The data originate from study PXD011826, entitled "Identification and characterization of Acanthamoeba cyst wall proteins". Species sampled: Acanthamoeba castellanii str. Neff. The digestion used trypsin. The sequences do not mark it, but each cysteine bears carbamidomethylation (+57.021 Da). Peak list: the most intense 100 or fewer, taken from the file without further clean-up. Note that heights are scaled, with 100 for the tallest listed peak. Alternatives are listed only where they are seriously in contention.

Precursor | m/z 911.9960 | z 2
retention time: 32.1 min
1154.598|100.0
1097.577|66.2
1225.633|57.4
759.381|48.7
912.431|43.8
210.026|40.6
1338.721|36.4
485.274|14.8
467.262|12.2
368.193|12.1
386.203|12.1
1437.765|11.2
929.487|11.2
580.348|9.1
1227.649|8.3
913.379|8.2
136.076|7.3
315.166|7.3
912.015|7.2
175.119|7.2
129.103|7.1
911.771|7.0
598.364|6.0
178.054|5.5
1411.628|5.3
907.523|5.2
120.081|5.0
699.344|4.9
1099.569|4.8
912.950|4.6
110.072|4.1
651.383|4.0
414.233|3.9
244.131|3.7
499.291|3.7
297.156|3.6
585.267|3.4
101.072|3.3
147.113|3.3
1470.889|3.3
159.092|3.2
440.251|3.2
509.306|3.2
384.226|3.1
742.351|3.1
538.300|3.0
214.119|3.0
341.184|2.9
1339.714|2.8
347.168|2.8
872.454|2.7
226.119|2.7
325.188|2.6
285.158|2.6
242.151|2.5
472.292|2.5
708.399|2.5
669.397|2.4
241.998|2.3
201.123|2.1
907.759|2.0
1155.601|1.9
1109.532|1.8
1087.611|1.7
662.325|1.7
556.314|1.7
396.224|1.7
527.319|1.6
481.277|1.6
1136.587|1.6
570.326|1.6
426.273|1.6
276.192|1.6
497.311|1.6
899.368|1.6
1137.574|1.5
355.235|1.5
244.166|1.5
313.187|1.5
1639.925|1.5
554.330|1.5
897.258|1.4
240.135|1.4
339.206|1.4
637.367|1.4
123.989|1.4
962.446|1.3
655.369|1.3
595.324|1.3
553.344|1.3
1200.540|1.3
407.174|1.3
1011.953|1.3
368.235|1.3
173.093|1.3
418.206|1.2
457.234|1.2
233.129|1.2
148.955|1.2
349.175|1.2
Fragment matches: 1154.598 is y(12); 1097.577 is y(11); 1225.633 is y(13); 759.381 is y(7); 1338.721 is y(14); 485.274 is b(6); 467.262 is b(6)-H2O; 368.193 is b(5)-H2O; 386.203 is b(5); 1437.765 is y(15); 929.487 is y(9); 580.348 is b(7)-H2O; 315.166 is b(4); 175.119 is y(1); 598.364 is b(7); 120.081 is Imm-F; 651.383 is b(8)-H2O; 244.131 is b(3); 297.156 is b(4)-H2O; 585.267 is PPFAGD internal; 742.351 is y(7)-NH3; 214.119 is AAA internal; 1339.714 is y(14) isotope; 347.168 is y(3); 872.454 is y(8); 226.119 is b(3)-H2O; 285.158 is AAAA internal; 242.151 is AAV internal; 708.399 is b(9)-H2O; 669.397 is b(8); 1155.601 is y(12) isotope; 662.325 is y(6); 1136.587 is y(12)-H2O; 1137.574 is y(12)-NH3; 355.235 is AAVL internal; 313.187 is AAAV internal; 339.206 is LAGP internal; 173.093 is b(2); 418.206 is y(4)
Potential peptides:
1. TAAAAVLAGPAGLPPFAGDR (prob. 0.99)
PTMs: none
Intensity explained: 65%
Observed mass: 1821.977 Da